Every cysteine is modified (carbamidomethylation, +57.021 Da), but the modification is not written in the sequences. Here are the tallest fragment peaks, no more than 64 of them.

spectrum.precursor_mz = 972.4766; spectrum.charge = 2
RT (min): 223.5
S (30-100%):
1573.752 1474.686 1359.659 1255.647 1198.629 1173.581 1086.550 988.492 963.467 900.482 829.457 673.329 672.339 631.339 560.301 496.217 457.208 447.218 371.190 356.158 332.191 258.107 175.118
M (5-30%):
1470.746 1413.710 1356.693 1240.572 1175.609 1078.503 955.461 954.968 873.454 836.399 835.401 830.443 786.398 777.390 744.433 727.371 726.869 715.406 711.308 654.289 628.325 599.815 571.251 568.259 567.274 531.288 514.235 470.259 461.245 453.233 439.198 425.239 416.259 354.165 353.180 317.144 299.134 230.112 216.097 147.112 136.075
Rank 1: QELVDWSDAANALDQLR
Confidence: 99%
Mods: none; Bond coverage: 12 of 16; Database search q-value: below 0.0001
Peak identities:
175.118 → y1
230.112 → a2
258.107 → b2
353.180 → b3-H2O
354.165 → b3-NH3
371.190 → b3
416.259 → y3
453.233 → b4-NH3
470.259 → b4
531.288 → y4
567.274 → b5-H2O
568.259 → b5-NH3
715.406 → y6
829.457 → y7
835.401 → y15-NH3++
900.482 → y8
963.467 → p-H2O++
1086.550 → y10
1173.581 → y11
1359.659 → y12
1474.686 → y13
1573.752 → y14

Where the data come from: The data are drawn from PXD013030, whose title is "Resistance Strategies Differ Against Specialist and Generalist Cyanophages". Experimental condition: organism: Synechococcus; treatment: cyanophage infection. The enzyme used for digestion was trypsin. MS2 spectra: HCD, acquired on Q Exactive.